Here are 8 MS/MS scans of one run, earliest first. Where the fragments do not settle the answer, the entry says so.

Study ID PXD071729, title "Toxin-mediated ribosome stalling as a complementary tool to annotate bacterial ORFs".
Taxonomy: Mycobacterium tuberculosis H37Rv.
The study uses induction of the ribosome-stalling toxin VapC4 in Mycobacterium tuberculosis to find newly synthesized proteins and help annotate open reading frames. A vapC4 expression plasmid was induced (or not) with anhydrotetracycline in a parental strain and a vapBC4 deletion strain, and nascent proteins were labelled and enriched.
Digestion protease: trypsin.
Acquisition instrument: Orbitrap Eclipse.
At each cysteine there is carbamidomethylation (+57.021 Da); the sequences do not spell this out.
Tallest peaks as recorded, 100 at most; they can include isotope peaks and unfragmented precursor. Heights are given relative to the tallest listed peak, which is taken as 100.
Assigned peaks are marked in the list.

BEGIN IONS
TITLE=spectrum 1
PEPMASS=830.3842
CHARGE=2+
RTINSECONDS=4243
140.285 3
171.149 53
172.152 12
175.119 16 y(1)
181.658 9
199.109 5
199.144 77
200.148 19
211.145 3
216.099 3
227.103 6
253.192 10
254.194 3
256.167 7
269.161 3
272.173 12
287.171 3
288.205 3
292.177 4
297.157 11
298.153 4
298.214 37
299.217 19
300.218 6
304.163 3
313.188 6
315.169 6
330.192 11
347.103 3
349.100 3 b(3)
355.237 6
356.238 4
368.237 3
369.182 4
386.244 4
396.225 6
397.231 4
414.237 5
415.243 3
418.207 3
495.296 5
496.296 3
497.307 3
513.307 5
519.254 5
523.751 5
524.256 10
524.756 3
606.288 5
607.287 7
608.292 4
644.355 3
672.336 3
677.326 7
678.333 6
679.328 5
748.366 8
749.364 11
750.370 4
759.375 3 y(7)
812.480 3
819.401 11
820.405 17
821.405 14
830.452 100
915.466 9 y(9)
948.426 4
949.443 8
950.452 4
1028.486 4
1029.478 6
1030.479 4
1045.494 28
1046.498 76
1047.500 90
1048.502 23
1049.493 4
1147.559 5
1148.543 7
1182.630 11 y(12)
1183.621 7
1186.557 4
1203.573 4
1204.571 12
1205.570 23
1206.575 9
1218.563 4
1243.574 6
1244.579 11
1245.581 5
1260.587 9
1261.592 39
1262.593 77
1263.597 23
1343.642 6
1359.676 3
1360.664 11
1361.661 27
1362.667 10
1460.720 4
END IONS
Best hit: MCGEPAVGVDAAAQQR
How sure: strong
Calculated mass: 1658.7505 Da
Intensity explained: 3%
Protein's organism: Mycobacterium tuberculosis
Probable second peptide in the scan: VVVVGGTPEAAASTNER, 2+, precursor 828.93. Ions: b(2) 199.144, b(3) 298.214, y(2) 304.163, y(3) 418.207, y(4) 519.254, y(5) 606.288, y(6) 677.326, y(8) 819.401, y(10) 1045.494, y(13) 1260.587

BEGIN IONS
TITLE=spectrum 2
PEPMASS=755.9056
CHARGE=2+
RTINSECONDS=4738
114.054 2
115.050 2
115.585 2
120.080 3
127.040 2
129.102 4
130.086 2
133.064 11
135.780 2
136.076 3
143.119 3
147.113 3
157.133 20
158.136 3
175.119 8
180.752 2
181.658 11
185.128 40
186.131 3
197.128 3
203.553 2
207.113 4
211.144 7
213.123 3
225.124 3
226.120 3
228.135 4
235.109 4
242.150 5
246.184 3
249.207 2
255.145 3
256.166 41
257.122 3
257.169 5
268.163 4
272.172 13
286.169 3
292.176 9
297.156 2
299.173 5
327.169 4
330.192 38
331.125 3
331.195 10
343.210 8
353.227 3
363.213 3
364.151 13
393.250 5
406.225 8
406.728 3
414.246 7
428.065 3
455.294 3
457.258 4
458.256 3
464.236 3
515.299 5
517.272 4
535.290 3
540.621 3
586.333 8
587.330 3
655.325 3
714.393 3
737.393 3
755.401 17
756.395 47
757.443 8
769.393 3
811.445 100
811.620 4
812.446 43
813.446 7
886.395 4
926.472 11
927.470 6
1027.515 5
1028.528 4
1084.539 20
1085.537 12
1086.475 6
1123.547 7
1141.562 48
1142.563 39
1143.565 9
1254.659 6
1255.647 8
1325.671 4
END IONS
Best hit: no peptide assigned
Several fragments fit a peptide of similar m/z: LAALGGTDPQATAAPR, 2+, precursor 755.41. Ions: y(1) 175.119, b(2) 185.128, b(3) 256.166, y(2) 272.172, y(3) 343.210, y(4) 414.246, y(6) 586.333, y(7) 714.393, y(8) 811.445, y(9) 926.472, y(10) 1027.515, y(11) 1084.539, y(12) 1141.562

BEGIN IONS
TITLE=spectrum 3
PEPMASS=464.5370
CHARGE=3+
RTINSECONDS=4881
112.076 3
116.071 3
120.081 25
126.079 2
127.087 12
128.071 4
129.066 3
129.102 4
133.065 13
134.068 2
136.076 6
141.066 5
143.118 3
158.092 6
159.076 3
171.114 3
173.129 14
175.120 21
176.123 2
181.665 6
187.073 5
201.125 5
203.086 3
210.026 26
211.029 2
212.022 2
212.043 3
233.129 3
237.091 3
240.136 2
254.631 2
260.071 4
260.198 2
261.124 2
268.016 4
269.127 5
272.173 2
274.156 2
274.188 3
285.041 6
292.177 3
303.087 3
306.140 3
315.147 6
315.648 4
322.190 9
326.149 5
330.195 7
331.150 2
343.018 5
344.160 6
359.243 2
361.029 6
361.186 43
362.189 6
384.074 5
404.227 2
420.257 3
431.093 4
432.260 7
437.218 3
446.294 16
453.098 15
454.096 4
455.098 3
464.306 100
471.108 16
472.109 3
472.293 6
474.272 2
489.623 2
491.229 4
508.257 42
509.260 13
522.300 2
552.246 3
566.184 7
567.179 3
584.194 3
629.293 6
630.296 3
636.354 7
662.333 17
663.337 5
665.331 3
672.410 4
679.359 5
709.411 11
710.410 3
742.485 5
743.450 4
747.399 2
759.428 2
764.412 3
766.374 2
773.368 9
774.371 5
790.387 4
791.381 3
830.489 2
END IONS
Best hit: unidentified

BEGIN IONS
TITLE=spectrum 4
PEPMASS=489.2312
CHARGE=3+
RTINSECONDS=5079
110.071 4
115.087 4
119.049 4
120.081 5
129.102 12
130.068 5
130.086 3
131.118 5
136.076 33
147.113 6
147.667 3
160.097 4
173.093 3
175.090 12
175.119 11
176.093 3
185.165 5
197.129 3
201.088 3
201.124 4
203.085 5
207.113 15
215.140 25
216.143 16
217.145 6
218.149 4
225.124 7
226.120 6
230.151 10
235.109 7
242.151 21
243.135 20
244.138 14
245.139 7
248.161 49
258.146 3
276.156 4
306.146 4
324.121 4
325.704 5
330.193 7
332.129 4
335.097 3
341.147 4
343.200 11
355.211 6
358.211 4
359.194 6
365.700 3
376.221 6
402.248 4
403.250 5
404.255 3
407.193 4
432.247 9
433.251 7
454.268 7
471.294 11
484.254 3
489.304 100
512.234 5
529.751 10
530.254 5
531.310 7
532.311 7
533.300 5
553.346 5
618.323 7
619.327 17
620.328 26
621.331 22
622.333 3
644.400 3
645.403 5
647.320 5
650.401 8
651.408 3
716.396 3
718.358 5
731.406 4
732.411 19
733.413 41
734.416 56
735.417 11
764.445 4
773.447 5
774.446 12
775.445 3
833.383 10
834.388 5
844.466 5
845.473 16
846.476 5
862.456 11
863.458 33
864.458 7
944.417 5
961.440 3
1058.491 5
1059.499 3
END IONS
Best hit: no peptide assigned
Several fragments fit a peptide of similar m/z: YAATPQDAYEHAK, 3+, precursor 488.90. Ions: y(1) 147.113, y(2) 218.149, b(2) 235.109, b(3) 306.146, y(3) 355.211, b(4) 407.193, y(4) 484.254, y(7) 833.383, y(8) 961.440, y(9) 1058.491

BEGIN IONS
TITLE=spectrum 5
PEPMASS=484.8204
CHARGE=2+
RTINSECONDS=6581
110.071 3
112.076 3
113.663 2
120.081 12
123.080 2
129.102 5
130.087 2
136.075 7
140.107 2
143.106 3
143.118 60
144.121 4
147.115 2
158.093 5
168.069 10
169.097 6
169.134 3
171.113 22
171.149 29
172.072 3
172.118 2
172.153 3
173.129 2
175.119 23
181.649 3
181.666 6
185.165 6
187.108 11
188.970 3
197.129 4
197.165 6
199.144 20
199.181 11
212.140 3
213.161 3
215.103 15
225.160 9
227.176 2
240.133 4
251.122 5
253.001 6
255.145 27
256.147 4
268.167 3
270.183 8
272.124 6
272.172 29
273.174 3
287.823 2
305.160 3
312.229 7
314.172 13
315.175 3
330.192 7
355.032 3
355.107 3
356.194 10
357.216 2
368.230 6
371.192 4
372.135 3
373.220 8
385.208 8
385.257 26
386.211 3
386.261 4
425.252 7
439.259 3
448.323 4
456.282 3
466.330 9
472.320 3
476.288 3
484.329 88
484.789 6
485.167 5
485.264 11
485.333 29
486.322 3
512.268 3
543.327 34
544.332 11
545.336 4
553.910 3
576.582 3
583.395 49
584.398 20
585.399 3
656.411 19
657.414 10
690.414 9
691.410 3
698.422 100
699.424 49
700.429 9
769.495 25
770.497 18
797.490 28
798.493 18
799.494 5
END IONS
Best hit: not identified
Several fragments fit a peptide of similar m/z: GLVDVVIPR, 2+, precursor 484.30. Ions: b(2) 171.113, y(1) 175.119, b(3) 270.183, y(2) 272.172, b(4) 385.208, y(3) 385.257, y(5) 583.395, y(6) 698.422, y(7) 797.490

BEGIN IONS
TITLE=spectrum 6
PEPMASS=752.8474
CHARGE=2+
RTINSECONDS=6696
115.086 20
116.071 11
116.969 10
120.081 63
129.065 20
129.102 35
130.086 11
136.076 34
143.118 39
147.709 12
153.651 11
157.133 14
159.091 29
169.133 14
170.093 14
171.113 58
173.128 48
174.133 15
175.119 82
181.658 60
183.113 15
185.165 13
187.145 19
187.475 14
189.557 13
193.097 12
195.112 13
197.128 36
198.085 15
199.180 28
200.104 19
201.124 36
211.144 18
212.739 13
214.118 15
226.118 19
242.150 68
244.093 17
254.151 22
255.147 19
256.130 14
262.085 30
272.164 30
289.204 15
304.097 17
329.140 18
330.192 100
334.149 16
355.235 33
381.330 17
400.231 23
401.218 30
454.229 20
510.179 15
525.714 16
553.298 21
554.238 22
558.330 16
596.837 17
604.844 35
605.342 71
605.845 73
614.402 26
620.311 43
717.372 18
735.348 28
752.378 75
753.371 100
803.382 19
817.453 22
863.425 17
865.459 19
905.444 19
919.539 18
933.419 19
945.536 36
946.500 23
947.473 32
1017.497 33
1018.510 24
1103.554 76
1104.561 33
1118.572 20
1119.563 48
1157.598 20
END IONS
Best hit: not identified
Several fragments fit a peptide of similar m/z: AAVIIADLAQSTPTGIDGYPQR, 3+, precursor 753.07. Ions: y(1) 175.119, b(3) 242.150, b(4) 355.235, y(3) 400.231, y(5) 620.311, y(8) 905.444, y(10) 1103.554

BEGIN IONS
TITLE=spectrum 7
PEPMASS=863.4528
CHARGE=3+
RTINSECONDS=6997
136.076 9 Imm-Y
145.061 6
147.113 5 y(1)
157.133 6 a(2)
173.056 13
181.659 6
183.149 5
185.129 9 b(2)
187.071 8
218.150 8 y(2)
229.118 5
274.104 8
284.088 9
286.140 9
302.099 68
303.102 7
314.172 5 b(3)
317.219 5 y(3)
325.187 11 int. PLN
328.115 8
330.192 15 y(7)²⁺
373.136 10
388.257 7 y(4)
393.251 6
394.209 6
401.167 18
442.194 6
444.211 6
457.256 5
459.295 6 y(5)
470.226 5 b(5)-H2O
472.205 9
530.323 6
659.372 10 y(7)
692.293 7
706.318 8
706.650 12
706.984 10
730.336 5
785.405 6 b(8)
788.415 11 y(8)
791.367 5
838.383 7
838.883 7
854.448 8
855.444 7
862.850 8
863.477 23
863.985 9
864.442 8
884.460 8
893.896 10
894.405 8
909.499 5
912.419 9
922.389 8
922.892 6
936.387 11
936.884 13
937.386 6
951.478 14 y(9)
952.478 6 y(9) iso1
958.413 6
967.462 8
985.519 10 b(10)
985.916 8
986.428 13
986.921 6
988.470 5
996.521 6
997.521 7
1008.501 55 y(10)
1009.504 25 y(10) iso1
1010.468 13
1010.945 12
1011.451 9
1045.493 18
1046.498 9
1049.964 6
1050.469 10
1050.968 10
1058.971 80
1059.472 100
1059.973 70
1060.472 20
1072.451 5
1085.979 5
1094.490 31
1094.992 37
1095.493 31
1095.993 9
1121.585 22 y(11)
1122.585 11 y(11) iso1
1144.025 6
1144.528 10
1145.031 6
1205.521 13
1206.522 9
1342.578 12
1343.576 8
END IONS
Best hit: LAESSPSIVTPLNSAIGYEEAAAVAK
How sure: very strong
Calculated mass: 2587.3381 Da
Intensity explained: 20%
Protein's organism: Mycobacterium tuberculosis
Probable second peptide in the scan: DGEVAPSEQGYLHCGPCGSGHFVK, 3+, precursor 863.38. Ions: b(2) 173.056, b(3) 302.099, y(3) 393.251, b(4) 401.167, b(5) 472.205, y(9) 988.470, y(10) 1045.493, y(11) 1205.521, y(12) 1342.578

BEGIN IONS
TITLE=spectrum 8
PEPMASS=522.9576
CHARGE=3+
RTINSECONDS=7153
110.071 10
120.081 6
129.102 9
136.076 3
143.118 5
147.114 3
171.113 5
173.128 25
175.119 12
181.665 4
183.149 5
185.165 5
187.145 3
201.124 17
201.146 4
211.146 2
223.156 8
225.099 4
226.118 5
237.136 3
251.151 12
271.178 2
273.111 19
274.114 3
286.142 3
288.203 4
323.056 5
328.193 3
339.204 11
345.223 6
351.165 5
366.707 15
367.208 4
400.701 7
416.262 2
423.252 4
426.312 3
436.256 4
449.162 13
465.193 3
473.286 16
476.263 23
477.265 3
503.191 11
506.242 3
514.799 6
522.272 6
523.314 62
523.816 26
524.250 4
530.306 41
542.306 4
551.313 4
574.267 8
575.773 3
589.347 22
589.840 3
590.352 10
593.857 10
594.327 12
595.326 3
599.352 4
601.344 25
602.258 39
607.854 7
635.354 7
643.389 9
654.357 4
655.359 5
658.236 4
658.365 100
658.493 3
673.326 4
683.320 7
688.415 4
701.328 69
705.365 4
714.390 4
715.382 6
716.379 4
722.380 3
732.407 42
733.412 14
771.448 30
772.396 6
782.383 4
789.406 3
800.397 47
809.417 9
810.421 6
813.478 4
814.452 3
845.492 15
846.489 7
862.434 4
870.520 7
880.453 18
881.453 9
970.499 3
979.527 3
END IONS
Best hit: unknown